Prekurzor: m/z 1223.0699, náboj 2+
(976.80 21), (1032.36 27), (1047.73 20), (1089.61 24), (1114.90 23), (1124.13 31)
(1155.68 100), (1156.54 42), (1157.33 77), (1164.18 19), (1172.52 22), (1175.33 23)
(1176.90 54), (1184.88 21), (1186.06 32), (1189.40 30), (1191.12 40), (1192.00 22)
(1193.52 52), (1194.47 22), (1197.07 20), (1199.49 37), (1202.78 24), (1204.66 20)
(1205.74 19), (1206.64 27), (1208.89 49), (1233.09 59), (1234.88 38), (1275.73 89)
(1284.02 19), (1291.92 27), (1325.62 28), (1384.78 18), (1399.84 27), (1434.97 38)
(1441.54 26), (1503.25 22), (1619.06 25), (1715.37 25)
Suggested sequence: AKPVSEESENVVEAEDEVEAER
Estimated confidence: tentative
Measured neutral mass: 2444.125 Da
Marked peaks:
1275.73 → y11+

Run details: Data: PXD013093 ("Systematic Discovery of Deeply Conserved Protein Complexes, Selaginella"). Derived from Selaginella moellendorffii. Proteins were proteolysed with trypsin. Instrument for these spectra: Orbitrap Fusion Lumos. The fragment scans are low resolution (about ±0.5 m/z).